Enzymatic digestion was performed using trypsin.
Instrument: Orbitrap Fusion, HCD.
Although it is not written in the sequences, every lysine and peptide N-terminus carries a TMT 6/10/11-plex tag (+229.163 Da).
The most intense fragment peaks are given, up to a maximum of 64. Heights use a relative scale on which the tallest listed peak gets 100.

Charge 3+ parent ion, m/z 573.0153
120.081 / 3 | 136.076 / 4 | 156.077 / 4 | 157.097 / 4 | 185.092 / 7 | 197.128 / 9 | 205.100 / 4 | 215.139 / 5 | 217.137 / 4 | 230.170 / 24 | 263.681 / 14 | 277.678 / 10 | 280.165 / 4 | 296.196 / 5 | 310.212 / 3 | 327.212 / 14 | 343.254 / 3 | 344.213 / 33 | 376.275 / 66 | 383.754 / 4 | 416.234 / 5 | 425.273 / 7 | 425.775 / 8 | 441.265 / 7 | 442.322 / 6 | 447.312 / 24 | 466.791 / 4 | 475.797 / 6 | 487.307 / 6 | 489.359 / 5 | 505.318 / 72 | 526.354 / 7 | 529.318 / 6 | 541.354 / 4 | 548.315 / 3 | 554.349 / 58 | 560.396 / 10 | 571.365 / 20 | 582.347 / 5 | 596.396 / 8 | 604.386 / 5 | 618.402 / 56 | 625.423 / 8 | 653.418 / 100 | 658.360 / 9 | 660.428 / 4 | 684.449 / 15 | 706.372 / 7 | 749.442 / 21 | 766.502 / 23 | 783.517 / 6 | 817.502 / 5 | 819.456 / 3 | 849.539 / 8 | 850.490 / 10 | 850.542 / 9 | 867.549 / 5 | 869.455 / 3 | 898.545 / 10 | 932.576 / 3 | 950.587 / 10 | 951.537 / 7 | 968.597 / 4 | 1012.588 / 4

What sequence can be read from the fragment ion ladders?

The precursor at m/z 573.0153 with charge 3+ has a neutral mass of 1716.024 Da.

y series, C-terminal residue first, counted from water plus a proton (19.018):
y1 376.275: +357.257 = K(+229.16)
y2 505.318: +129.043 = E
y3 618.402: +113.084 = L/I
y4 749.442: +131.040 = M
y5 850.490: +101.048 = T
y6 951.537: +101.047 = T
From: last y ion; to: whole peptide (MH+); difference: 765.49 = a stretch that the mass alone does not identify

The b series is read from the N-terminus and starts from a proton (1.007):
b1 344.213: +343.206 = N with the terminal +229.16
b2 441.265: +97.052 = P
b3 554.349: +113.084 = L/I
b4 653.418: +99.069 = V
b5 766.502: +113.084 = L/I
b6 867.549: +101.047 = T
b7 968.597: +101.048 = T

The peptide matched here is NPLVITTMLEK; its mass is calculated as 1716.026 Da. Note that the steps do not separate L from I.

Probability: 0.99
Peak identities:
- int IT-H2O, 197.128
- int IT, 215.139
- cleaved tag, 230.170
- int PLV, 310.212
- b1, 344.213
- y1, 376.275
- b2, 441.265
- y2-H2O, 487.307
- y2, 505.318
- a3, 526.354
- b3, 554.349
- y8^2+, 582.347
- y3, 618.402
- a4, 625.423
- b4, 653.418
- y4, 749.442
- b5, 766.502
- b6-H2O, 849.539
- y5, 850.490
- b6-H2O iso1, 850.542
- b6, 867.549
- b7-H2O, 950.587
- y6, 951.537
- b7, 968.597